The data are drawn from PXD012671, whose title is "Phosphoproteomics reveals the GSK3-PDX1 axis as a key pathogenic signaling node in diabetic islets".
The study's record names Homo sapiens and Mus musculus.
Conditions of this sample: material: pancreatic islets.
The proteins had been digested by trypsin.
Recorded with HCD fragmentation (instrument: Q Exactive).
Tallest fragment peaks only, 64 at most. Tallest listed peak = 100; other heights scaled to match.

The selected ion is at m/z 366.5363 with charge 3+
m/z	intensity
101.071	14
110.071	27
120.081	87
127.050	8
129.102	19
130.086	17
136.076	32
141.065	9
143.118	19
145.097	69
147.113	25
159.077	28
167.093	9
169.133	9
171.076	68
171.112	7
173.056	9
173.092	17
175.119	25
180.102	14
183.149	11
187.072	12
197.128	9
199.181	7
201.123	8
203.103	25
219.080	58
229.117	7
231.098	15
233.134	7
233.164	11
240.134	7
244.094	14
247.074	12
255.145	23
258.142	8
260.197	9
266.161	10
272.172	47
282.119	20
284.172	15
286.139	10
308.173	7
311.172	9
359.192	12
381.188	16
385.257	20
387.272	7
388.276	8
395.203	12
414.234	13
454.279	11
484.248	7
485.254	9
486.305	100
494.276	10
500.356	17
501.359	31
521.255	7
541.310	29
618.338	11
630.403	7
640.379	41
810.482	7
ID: TADGIVSH(cam)LK (probable, 90%)
Chemical formula: C47H80N14O16
Monoisotopic mass: 1096.5877 Da
Matched intensity: 27%
Bonds covered: 7 of 9
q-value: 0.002
Neutral mass: 1096.587 Da
Fragment matches:
110.071,Imm-H
129.102,y1-H2O
130.086,y1-NH3
145.097,a2
147.113,y1
173.092,b2
244.094,internal-ADG
260.197,y2
286.139,internal-DGI
381.188,internal-VSH(cam)
395.203,internal-SH(cam)L
454.279,y3
494.276,internal-IVSH(cam)
541.310,y4
640.379,y5
810.482,y7